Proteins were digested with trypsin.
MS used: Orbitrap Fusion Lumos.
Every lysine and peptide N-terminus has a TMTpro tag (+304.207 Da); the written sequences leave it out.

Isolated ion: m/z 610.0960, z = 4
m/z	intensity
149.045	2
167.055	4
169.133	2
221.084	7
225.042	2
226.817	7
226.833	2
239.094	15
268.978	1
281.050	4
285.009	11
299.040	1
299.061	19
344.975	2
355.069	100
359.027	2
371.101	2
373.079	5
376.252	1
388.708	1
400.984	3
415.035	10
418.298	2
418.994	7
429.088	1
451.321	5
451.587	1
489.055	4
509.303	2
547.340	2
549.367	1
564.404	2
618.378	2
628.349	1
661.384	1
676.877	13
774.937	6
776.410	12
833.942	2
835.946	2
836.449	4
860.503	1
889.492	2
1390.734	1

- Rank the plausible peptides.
  LENDIPVPGSVFREEK (almost certain)

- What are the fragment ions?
  * 418.298 = b1
* 451.321 = y1
* 451.587 = y9 3+
* 547.340 = b2
* 628.349 = y8 2+
* 661.384 = b3
* 676.877 = y9 2+
* 774.937 = y11 2+
* 776.410 = b4
* 889.492 = b5

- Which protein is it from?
  PLD phosphodiesterase domain-containing protein (Bd1257, Q6MNJ6), residues 159 to 174.

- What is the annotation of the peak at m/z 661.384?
  m/z: 661.384 | Ion: b3 | Description: the first 3 residues (LEN), charge 1+

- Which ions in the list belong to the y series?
  y1, y8, y9 and y11.